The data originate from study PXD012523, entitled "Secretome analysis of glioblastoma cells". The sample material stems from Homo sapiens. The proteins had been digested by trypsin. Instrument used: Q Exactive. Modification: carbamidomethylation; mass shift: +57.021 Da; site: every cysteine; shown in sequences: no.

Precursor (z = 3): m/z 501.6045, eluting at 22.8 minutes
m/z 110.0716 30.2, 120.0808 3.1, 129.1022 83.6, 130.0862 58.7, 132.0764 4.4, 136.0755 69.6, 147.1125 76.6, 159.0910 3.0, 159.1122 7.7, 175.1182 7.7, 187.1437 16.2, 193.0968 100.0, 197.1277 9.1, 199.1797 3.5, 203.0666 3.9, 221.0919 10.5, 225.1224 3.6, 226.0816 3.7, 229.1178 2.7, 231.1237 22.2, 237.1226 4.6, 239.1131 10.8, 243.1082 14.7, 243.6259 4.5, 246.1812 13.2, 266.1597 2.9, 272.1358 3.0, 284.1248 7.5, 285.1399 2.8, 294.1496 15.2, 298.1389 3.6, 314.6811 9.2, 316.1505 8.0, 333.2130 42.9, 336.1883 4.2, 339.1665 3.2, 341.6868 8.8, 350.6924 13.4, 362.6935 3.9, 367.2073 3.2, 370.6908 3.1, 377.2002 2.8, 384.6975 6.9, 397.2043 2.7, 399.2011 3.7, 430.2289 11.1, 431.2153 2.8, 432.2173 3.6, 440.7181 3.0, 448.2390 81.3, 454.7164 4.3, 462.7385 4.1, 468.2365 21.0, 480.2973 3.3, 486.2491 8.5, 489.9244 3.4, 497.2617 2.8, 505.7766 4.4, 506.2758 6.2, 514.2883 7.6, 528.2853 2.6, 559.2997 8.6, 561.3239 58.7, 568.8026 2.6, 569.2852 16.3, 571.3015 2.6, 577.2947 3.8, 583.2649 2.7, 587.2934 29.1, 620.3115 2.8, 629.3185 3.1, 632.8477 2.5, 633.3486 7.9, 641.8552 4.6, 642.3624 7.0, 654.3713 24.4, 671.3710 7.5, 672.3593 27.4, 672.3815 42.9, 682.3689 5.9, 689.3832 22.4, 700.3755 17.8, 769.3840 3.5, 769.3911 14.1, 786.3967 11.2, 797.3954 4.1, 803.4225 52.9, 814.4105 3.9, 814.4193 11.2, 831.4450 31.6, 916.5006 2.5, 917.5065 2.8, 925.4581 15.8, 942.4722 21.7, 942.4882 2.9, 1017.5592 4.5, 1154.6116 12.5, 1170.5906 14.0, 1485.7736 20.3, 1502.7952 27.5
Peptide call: GYKHTLNQIDSVK
Match confidence: confident
Modifications: none
Chemical formula: C66H107N19O21
Precursor error: +1.8 ppm
Matched intensity: 80%
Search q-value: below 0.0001
Ion assignments: 110.0716 immonium H, 129.1022 y1-18, 130.0862 y1-17, 136.0755 immonium Y, 147.1125 y1, 193.0968 a2, 203.0666 DS internal, 221.0919 b2, 229.1178 ID internal, 239.1131 HT internal, 243.1082 NQ internal, 243.6259 b4(2+), 246.1812 y2, 266.1597 KH internal, 294.1496 b5(2+), 298.1389 IDS-18 internal, 316.1505 IDS internal, 333.2130 y3, 336.1883 y6-18(2+), 341.6868 b6-18(2+), 350.6924 b6(2+), 367.2073 KHT internal, 399.2011 b7-17(2+), 430.2289 y4-18, 431.2153 y4-17, 448.2390 y4, 462.7385 b8-18(2+), 468.2365 b4-18, 486.2491 b4, 528.2853 b9(2+), 559.2997 a5, 561.3239 y5, 568.8026 y10-18(2+), 569.2852 b5-18, 587.2934 b5, 620.3115 b11-18(2+), 629.3185 b11(2+), 632.8477 y11-18(2+), 633.3486 y11-17(2+), 641.8552 y11(2+), 642.3624 y11(2+) iso1, 671.3710 y6-18, 672.3593 y6-17, 672.3815 a6, 682.3689 b6-18, 689.3832 y6, 700.3755 b6, 786.3967 y7-17, 797.3954 b7-17, 803.4225 y7, 814.4193 b7, 916.5006 y8, 917.5065 y8 iso1, 925.4581 b8-17, 942.4722 b8, 1017.5592 y9, 1154.6116 y10, 1170.5906 b10, 1502.7952 parent